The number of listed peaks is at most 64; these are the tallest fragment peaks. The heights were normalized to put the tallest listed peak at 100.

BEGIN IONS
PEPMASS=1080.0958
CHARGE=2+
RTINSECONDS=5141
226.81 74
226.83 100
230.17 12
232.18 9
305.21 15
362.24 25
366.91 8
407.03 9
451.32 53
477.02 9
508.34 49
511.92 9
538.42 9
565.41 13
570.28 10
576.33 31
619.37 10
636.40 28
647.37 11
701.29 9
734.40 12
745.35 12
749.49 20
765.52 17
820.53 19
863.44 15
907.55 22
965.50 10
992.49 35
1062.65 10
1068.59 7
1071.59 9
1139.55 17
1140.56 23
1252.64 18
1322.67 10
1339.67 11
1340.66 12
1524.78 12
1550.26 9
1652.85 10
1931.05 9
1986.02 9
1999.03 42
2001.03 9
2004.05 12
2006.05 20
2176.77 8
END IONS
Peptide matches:
* [TMTpro]-GVDASEEFLSALQGK[TMTpro] (confidence 99%)
Monoisotopic mass: 2158.1767 Da
Cleavages seen: 13 of 14
From protein: GMP synthase [glutamine-hydrolyzing] (guaA, Q6MLD2)
Position in protein: 269-283
Organism: Bdellovibrio bacteriovorus
Ion assignments: 305.21 [whole tag] | 362.24 [b1] | 451.32 [y1] | 508.34 [y2] | 576.33 [b3] | 619.37 [y3-NH3] | 636.40 [y3] | 647.37 [b4] | 734.40 [b5] | 749.49 [y4] | 820.53 [y5] | 863.44 [b6] | 907.55 [y6] | 992.49 [b7] | 1071.59 [precursor-NH3++] | 1139.55 [b8] | 1140.56 [b8 M+1] | 1252.64 [b9] | 1339.67 [b10]

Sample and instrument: The sample originates from Bdellovibrio bacteriovorus HD100. The study measures the proteome of the predatory bacterium Bdellovibrio bacteriovorus HD100 across its whole predatory life cycle on Escherichia coli K-12 MG1655 prey, sampling from 15 min to 7 h after mixing, plus attack-phase predator and prey-only controls. Each biological replicate (five in total) was TMTpro 18-plex labelled with a pooled reference, then fractionated at high pH before LC-MS/MS. Sample conditions: strain: HD100 and K-12 MG1655; material: cell pellet; genotype: wild type; medium: Ca/HEPES buffer. Proteolytic enzyme: trypsin. Instrument for these spectra: Orbitrap Fusion Lumos.